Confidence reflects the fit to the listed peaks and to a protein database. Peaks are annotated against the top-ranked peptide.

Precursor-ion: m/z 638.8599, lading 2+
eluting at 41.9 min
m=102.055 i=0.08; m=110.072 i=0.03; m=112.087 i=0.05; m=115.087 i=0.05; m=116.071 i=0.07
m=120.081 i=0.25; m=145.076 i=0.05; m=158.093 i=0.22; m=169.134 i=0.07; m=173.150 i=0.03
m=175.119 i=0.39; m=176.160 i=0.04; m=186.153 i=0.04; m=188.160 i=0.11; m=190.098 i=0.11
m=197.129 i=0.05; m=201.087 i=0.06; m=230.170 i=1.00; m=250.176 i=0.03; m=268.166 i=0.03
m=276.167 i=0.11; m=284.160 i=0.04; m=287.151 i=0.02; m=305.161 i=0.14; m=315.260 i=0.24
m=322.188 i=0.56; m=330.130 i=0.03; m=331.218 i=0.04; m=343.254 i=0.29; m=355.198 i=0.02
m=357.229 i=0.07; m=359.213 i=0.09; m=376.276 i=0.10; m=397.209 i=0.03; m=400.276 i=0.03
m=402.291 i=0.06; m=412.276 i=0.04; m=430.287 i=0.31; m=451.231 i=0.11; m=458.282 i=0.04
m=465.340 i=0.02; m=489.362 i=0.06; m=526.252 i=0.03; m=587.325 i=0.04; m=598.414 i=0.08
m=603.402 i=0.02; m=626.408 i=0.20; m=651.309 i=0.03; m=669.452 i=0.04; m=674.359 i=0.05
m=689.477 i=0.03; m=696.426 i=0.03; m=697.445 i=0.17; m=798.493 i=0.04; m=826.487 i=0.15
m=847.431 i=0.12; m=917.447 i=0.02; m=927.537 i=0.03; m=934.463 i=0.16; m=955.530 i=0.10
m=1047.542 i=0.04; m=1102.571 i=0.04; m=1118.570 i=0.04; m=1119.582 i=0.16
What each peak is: imm. E (102.055), imm. R-NH3 (112.087), imm. F (120.081), y1-NH3 (158.093), PV-CO internal (169.134), y1 (175.119), PV internal (197.129), AE internal (201.087), intact tag (230.170), PVA internal (268.166), SPV internal (284.160), y2-NH3 (305.161), a1 (315.260), y2 (322.188), AEE internal (330.130), b1 (343.254), SPVA internal (355.198), PVAE internal (397.209), a2 (402.291), b2-H2O (412.276), b2 (430.287), y3 (451.231), PVAEE internal (526.252), a4 (598.414), b4 (626.408), y5 (651.309), a5 (669.452), b5 (697.445), a6 (798.493), b6 (826.487), y7 (847.431), a7 (927.537), y8 (934.463), b7 (955.530)
Possible identities: {"[TMT6plex]-LSPVAEEFR": "firm"}
Monoisotopic mass: 1275.7026 Da
Intensity explained: 77%
Cleavages seen: 7 of 8
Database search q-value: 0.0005
Protein's organism: Mus musculus

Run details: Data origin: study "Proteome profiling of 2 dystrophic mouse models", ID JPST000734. Sampled organism(s): Mus musculus. Recorded for this sample: strain: C57BL/6 background; material: tibialis anterior muscle; health: mixed: healthy and Duchenne muscular dystrophy models; time: 80 weeks of age; multiplexed genotypes: wild type, mdx, mdx52 (3 mice each); fraction: IEF fraction 48. The proteins were cleaved with trypsin. Spectra from Q Exactive, fragmentation method HCD.